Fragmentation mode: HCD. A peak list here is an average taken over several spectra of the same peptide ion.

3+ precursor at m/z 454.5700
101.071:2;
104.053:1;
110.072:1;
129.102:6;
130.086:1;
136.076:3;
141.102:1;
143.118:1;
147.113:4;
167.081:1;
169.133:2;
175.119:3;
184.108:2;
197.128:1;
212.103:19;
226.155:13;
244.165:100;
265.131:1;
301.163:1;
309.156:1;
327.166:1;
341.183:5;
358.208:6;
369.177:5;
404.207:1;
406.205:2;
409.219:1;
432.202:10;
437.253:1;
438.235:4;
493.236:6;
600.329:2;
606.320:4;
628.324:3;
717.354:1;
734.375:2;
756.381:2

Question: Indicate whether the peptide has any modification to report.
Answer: The answer is no.

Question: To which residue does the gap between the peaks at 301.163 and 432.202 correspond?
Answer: Here the gap is 131.039, a match for methionine (M) with its residue mass of 131.040.

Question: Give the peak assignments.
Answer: y1 +R = 175.119; y4 +SGS = 406.205; y5 +S = 493.236; y6 +I = 606.320; y7 +Q = 734.375; b3 +RSG = 301.163; b4 +M = 432.202; b5²⁺ +P = 265.131; b6 +V = 628.324; b7 +Q = 756.381; y7-NH3 = 717.354; a4 = 404.207; a6 = 600.329; imm Q = 101.071; imm M = 104.053

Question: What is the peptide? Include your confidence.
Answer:
* RSGMPVQISSGSR	0.99

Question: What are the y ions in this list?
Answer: y1, y4, y5, y6 and y7.

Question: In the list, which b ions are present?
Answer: b3, b4, b5, b6 and b7.

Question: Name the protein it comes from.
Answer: Probable L,D-transpeptidase ErfK/SrfK (erfK, P39176), residues 295 to 307.

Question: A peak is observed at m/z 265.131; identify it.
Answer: Assignment for m/z 265.131: b5²⁺, i.e. the first 5 residues (RSGMP), charge 2+.